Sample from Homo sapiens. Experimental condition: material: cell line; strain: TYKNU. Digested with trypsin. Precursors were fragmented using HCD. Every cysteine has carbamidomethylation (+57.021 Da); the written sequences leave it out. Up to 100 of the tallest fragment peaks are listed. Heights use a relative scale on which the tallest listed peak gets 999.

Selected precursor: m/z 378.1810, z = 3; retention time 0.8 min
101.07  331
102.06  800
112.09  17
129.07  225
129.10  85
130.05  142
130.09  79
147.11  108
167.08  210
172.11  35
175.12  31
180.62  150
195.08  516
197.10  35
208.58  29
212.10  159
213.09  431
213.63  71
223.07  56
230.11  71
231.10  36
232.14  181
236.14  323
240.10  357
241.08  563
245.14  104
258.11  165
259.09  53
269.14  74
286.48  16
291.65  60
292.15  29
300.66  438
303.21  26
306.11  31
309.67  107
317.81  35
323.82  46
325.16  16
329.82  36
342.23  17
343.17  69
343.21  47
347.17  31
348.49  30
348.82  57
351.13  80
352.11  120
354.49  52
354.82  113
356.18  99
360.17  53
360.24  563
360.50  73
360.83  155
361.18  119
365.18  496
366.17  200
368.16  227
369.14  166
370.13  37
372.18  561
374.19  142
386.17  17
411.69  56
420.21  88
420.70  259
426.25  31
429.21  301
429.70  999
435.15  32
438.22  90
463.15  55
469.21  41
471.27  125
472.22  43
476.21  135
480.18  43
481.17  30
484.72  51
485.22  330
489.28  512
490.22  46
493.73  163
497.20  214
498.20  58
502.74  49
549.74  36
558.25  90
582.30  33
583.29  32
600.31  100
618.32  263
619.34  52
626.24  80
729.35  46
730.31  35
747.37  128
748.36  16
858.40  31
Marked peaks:
y1 +K: 147.11
y2 +R: 303.21
y3 +G: 360.24
y3²⁺: 180.62
y4 +E: 489.28
y4²⁺: 245.14
y5 +E: 618.32
y5²⁺: 309.67
y6 +E: 747.37
y6²⁺: 374.19
y7²⁺ +Q: 438.22
y8²⁺ +E: 502.74
b2 +QE: 258.11
b3 +Q: 386.17
y1-H2O: 129.10
y1-NH3: 130.09
y3-H2O: 342.23
y3-NH3: 343.21
y3-NH3²⁺: 172.11
y4-H2O: 471.27
y4-H2O²⁺: 236.14
y5-H2O: 600.31
y5-H2O²⁺: 300.66
y6-H2O: 729.35
y6-H2O²⁺: 365.18
y7-NH3: 858.40
y7-H2O²⁺: 429.21
y7-NH3²⁺: 429.70
y8-H2O²⁺: 493.73
b2-H2O: 240.10
b2-NH3: 241.08
b3-H2O: 368.16
b3-NH3: 369.14
b4-H2O: 497.20
b5-H2O: 626.24
a1: 101.07
a2: 230.11
parent-H2O³⁺: 372.18
internal EGR-H2O: 325.16
internal EGR: 343.17
internal EEGR: 472.22
E immonium: 102.06
R-NH3 immonium: 112.09
Peptide call: QEQEEEGRK
Confidence: 99%
Not ruled out: none in contention
Chemical formula: C44H73N15O20; Theoretical neutral mass: 1131.5156 Da; Error: +4.9 ppm; Intensity explained: 64%; Source protein: Cytosolic acyl coenzyme A thioester hydrolase (ACOT7, O00154); Location: 184-192; Neutral mass: 1131.521 Da